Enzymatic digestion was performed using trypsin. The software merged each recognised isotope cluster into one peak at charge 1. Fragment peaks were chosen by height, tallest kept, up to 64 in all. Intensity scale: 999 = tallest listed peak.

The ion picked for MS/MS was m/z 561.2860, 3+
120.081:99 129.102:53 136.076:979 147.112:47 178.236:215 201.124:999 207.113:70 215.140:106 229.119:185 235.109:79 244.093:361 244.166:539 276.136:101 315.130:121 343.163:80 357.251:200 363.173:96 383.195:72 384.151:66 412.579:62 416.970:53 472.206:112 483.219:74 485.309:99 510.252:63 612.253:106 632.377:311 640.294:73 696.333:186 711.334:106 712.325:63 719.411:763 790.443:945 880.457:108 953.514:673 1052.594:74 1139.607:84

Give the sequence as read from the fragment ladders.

Precursor neutral mass is 1680.836 Da (m/z 561.2860, charge state 3+).

y ladder (C-terminus first), start = water + proton (19.018):
y1 147.112: +128.094 = K
y2 244.166: +97.054 = P
y3 357.251: +113.085 = L/I
y4 485.309: +128.058 = Q
y5 632.377: +147.068 = F
y6 719.411: +87.034 = S
y7 790.443: +71.032 = A
y8 953.514: +163.071 = Y
y9 1052.594: +99.080 = V
y10 1139.607: +87.013 = S
Step from the final y ion to the whole peptide (MH+): 542.24 = an unresolved gap

b ions: N-terminus first, starting mass one proton (1.007):
b2 229.119: +228.112 = a gap, perhaps D + L/I, or E + V, or M + P
b3 343.163: +114.044 = N
b4 472.206: +129.043 = E

Across the two ladders, b 472.206 to the complement of y 1139.607: 71.04 = A

These steps get as far as <228.112>NEASVYASFQLPK, leaving the gaps open. L stands for leucine or isoleucine, which have the same mass.

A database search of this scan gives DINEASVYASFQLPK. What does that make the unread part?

DI accounts for the 228.112 gap (calc. 228.111).
The whole peptide comes to 1680.836 Da, against 1680.836 measured.

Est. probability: 99%
Peak annotations: 120.081 is immonium F | 129.102 is y1-18 | 136.076 is immonium Y | 147.112 is y1 | 201.124 is a2 | 207.113 is YA-28 internal | 229.119 is b2 | 235.109 is YA internal | 244.093 is NE internal | 244.166 is y2 | 276.136 is FQ internal | 315.130 is NEA internal | 343.163 is b3 | 357.251 is y3 | 472.206 is b4 | 485.309 is y4 | 632.377 is y5 | 711.334 is b7-18 | 712.325 is b7-17 | 719.411 is y6 | 790.443 is y7 | 953.514 is y8 | 1052.594 is y9 | 1139.607 is y10